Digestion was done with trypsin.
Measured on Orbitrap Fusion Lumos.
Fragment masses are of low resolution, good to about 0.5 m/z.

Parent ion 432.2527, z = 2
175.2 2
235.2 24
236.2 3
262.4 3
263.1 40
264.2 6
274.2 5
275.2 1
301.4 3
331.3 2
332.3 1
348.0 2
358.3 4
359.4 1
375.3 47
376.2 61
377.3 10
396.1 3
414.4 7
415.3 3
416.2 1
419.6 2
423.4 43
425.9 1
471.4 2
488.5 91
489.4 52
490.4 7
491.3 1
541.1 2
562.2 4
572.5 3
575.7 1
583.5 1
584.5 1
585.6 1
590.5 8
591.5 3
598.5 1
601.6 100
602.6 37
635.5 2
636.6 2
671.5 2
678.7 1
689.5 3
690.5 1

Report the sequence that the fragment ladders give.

Taking the precursor at m/z 432.2527 with its charge of 2+, we get a neutral mass of 862.491 Da.

Beginning at water plus a proton (19.018), read the y ions from the C-terminus:
y2 274.2: +255.2 = a gap that may be R + V (this step gives no order)
y3 375.3: +101.1 = T
y4 488.5: +113.2 = L/I
y5 601.6: +113.1 = L/I
Beyond the last y ion, up to the whole peptide (MH+): 261.9 = a gap that may be D + F, or D + M(+15.99), or M + M, or V + Y (this step gives no order)

b-ion ladder, read starting at the N-terminus, from a single proton (1.007):
b2 263.1: +262.1 = a gap that may be D + F, or D + M(+15.99), or M + M, or V + Y (this step gives no order)
b3 376.2: +113.1 = L/I
b5 590.5: +214.3 = a gap that may be D + V, or L/I + T (this step gives no order)
b6 689.5: +99.0 = V
Final b -> MH+ less water: 156.0 = R

Reading, N- to C-terminus: [262.1 Da]LLTVR (unresolved stretches are given as masses). I and L are not distinguished.

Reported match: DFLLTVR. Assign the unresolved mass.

262.1: DF, 262.095 by calculation
The whole peptide comes to 862.491 Da, against 862.491 measured.

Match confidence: 99%
Peak annotations:
* 601.6 = y(5)
* 488.5 = y(4)
* 376.2 = b(3)
* 375.3 = y(3)
* 423.4 = prec-H2O^2+
* 263.1 = b(2)
* 602.6 = y(5) isotope
* 235.2 = a(2)
* 377.3 = b(3) isotope
* 590.5 = b(5)
* 274.2 = y(2)
* 591.5 = b(5) isotope
* 689.5 = b(6)
* 301.4 = y(5)^2+
* 572.5 = b(5)-H2O
* 671.5 = b(6)-H2O
* 690.5 = b(6) isotope